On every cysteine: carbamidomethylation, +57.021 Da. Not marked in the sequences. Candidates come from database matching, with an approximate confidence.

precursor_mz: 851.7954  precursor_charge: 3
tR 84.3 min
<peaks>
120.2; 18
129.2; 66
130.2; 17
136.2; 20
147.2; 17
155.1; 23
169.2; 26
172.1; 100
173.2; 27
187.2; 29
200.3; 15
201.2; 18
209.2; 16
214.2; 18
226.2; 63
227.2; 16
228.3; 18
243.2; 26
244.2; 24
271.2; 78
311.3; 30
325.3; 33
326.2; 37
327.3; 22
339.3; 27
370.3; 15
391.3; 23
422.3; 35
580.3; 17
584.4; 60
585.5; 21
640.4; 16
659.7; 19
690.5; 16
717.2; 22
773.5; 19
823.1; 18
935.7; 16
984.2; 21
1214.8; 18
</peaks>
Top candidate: DKFEFTYNLLLNQNTKPLNIK
Confidence: 90%
Modifications: none; Elemental formula: C118H185N29O34; Share of listed intensity explained: 26%; Bond coverage: 3 of 20; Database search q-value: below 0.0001; Source protein: Uncharacterized protein (SPN3US_0257, G5DF00); Species: Salmonella phage; Precursor neutral mass: 2552.364 Da; Order taken from the database: D1-F3, E4-K16, P17-I20
Peak identities: 147.2 -> y1 +K | 584.4 -> y5 | 391.3 -> b3 +DKF | 129.2 -> y1-H2O | 243.2 -> y2-NH3 | 226.2 -> b2-H2O | 120.2 -> Imm-F | 136.2 -> Imm-Y

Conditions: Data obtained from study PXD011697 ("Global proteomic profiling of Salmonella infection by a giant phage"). The sample comes from Salmonella phage SPN3US. Conditions of this sample: material: cells; medium: M9CA medium with glucose. The digesting enzyme was trypsin. Data acquired on Orbitrap Fusion Lumos. Fragment m/z values are accurate only to about 0.5.